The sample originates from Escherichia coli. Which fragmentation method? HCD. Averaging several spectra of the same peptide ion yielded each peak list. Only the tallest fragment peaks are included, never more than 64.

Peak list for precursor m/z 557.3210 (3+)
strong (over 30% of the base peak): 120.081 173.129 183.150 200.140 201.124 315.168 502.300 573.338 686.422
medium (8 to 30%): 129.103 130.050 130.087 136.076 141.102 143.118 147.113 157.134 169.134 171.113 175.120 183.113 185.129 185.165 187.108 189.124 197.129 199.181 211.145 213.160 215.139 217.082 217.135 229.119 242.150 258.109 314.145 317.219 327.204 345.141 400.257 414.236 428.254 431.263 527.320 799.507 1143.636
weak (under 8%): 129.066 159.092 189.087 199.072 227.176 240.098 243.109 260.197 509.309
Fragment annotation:
- y1 +K, 147.113
- y2 +L, 260.197
- y3 +G, 317.219
- y4 +N, 431.263
- y5 +A, 502.300
- y6 +A, 573.338
- y7 +L, 686.422
- y8 +L, 799.507
- y8^2, 400.257
- y11 +SEQ, 1143.636
- b2 +SL, 201.124
- b3 +N, 315.168
- b4 +L, 428.254
- b5 +V, 527.320
- y1-H2O, 129.103
- y1-NH3, 130.087
- y4-NH3, 414.236
- b2-H2O, 183.113
- b5-H2O, 509.309
- a2, 173.129
- internal GL-CO, 143.118
- internal LA-CO, 157.134
- internal GL, 171.113
- internal LA, 185.129
- internal LV-CO, 185.165
- internal VS, 187.108
- internal SE-CO, 189.087
- internal SE-H2O, 199.072
- internal LL-CO, 199.181
- internal LV, 213.160
- internal SE, 217.082
- internal LL, 227.176
- internal EQ-H2O, 240.098
- internal QL, 242.150
- internal ANG, 243.109
- internal EQ, 258.109
- internal AANG, 314.145
- internal NLV, 327.204
- internal SEQ, 345.141
Proposed sequence: SLNLVSEQLLAANGLK
How sure: 0.99
Modifications: none
Chemical formula: C73H128N20O24
Calculated monoisotopic mass: 1668.9410 Da
Share of listed intensity explained: 72%
Bonds covered: 12 of 15
Source protein: Metalloprotease TldD (tldD, P0AGG8)
Protein positions: 2-17
Taxon: Escherichia coli
Order not shown by the fragments: S1-L2, S6-Q8